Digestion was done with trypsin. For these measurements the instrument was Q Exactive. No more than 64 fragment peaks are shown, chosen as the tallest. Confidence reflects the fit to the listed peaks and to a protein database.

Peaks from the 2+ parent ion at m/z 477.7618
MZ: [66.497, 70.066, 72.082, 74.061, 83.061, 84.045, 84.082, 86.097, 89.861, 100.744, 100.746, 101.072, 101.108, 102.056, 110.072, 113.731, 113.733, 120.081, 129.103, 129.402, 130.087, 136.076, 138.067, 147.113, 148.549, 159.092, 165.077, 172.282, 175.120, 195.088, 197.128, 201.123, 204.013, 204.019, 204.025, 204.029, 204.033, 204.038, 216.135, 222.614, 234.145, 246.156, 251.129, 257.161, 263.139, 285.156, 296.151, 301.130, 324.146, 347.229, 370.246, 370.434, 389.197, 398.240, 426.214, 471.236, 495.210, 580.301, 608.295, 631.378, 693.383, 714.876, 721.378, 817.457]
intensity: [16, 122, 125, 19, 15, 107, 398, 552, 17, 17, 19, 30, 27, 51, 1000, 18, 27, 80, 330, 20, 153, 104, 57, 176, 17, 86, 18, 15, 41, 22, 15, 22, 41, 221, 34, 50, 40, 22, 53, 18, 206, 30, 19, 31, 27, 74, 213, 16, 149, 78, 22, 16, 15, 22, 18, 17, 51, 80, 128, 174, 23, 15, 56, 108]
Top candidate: HWGGGILSK
Confidence: 0.99
Lower-ranked matches: -
Mods: none
Molecular formula: C44H67N13O11
Monoisotopic mass: 953.5083 Da
Mass error: +0.8 ppm
Explained intensity: 72%
Backbone bonds with an ion: 6 of 8
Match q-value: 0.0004
Observed mass: 953.509 Da
Order taken from the database: none
What each peak is:
m/z 84.082: immonium K-NH3
m/z 86.097: immonium L/I
m/z 101.108: immonium K
m/z 110.072: immonium H
m/z 129.103: y(1)-H2O
m/z 130.087: y(1)-NH3
m/z 147.113: y(1)
m/z 159.092: immonium W
m/z 201.123: internal LS
m/z 216.135: y(2)-H2O
m/z 234.145: y(2)
m/z 285.156: internal GGGI
m/z 296.151: a(2)
m/z 301.130: internal WGG
m/z 324.146: b(2)
m/z 347.229: y(3)
m/z 495.210: b(5)
m/z 580.301: a(6)
m/z 608.295: b(6)
m/z 631.378: y(7)
m/z 693.383: a(7)
m/z 721.378: b(7)
m/z 817.457: y(8)